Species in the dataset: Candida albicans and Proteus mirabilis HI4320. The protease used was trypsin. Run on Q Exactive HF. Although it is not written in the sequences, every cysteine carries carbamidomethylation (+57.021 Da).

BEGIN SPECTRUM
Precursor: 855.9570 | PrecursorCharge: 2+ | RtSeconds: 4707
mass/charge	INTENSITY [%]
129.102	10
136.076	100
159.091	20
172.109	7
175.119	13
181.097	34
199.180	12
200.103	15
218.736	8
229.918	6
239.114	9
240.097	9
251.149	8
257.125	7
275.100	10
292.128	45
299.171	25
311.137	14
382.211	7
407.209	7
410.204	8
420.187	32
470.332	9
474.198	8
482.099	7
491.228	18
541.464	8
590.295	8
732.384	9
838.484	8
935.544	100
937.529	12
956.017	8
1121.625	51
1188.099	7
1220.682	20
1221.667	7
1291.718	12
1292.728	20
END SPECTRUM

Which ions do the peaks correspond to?
y1 175.119 | y8 838.484 | y9 935.544 | y10 1121.625 | y11 1220.682 | y12 1291.718 | b2 292.128 | b3 420.187 | b4 491.228 | b5 590.295 | b2-NH3 275.100 | b4-NH3 474.198 | internal-QA-CO 172.109 | internal-QA 200.103 | internal-TH 239.114 | internal-HL 251.149 | internal-QQ 257.125 | internal-QAV 299.171 | imm(Y) 136.076 | imm(W) 159.091

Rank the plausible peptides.
YQQAVWPATHLAGIR [very strong, 99%]

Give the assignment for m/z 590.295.
The peak at m/z 590.295 is assigned to b5, which represents the first 5 residues (YQQAV), charge 1+.